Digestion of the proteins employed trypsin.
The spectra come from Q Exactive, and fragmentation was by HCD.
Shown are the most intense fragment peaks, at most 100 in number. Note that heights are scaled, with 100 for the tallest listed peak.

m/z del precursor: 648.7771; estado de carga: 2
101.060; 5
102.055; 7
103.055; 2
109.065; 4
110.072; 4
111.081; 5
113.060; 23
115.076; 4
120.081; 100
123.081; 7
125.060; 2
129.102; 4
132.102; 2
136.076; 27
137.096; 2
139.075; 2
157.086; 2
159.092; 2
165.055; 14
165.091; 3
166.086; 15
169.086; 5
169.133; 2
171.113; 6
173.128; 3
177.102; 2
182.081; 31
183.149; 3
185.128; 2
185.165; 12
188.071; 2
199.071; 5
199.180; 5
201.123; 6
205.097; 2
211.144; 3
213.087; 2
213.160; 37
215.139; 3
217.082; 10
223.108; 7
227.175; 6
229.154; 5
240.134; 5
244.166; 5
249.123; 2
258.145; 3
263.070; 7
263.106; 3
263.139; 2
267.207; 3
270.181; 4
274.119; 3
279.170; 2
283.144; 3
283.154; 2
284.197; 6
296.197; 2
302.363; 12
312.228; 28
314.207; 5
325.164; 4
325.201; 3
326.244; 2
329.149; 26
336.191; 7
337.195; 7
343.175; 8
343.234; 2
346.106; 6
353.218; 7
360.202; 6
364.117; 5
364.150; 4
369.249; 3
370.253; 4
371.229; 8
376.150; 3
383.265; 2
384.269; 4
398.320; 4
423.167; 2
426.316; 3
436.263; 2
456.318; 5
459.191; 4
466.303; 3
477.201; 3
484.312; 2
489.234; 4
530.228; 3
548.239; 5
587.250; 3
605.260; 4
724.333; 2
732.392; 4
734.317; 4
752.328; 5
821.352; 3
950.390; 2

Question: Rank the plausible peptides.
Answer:
1. M[Oxidation]DTLAGFSEFY (high)

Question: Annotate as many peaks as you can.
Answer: Imm-E = 102.055; Imm-F = 120.081; Imm-Y = 136.076; y1+ = 182.081; b2-CH4SO+ = 199.071; b2+ = 263.070; y2+ = 329.149; b3-H2O+ = 346.106; b3+ = 364.117; int(FSE) = 364.150; b4-H2O+ = 459.191; b4+ = 477.201; b5-H2O+ = 530.228; b5+ = 548.239; b6-H2O+ = 587.250; b6+ = 605.260; a7+ = 724.333; b7-H2O+ = 734.317; b7+ = 752.328; b8-H2O+ = 821.352; b9-H2O+ = 950.390

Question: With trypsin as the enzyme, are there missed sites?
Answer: No.